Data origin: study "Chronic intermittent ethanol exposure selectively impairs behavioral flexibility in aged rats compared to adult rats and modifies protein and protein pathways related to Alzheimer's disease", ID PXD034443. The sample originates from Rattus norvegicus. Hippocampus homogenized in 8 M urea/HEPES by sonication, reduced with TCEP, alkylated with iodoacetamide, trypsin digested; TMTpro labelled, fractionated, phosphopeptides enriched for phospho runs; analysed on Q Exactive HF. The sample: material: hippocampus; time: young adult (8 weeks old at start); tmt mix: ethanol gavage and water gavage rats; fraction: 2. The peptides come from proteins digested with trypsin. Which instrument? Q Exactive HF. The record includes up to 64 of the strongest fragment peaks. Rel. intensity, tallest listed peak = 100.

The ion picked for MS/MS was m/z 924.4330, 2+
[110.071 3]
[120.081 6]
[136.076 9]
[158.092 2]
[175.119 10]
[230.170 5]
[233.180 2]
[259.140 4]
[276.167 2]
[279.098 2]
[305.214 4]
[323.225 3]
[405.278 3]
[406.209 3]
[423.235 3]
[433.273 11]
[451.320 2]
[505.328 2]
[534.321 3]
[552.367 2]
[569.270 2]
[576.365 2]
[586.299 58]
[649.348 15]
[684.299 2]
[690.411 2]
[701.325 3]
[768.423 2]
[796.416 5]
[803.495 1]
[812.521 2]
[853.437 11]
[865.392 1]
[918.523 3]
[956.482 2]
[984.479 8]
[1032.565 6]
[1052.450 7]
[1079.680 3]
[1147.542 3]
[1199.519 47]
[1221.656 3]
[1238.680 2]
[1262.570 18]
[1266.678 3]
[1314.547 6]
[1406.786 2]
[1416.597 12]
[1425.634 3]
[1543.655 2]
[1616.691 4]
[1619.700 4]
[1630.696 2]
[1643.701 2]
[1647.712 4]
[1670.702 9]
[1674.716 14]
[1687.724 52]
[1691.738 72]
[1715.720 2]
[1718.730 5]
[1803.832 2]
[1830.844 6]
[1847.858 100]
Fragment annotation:
y1	175.119
y2	276.167
y3	423.235
y4	586.299
y5	701.325
y8	1052.450
y9	1199.519
y10	1314.547
b1	433.273
b2	534.321
b3	649.348
b4	796.416
b5	853.437
b6	984.479
b7	1147.542
b8	1262.570
b9	1425.634
y1-17	158.092
y2-17	259.140
y3-17	406.209
y4-17	569.270
y5-17	684.299
a1	405.278
a4	768.423
a6	956.482
precursor	1847.858
internal-YD	279.098
imm. F	120.081
imm. Y	136.076
intact tag	305.214
What it could be:
1) [+304.2071]-QTDFGMYDYFTR, probability 99%
Modified residues: a TMTpro tag on the N-terminus
Monoisotopic mass: 1846.8521 Da
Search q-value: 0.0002
Precursor neutral mass: 1846.851 Da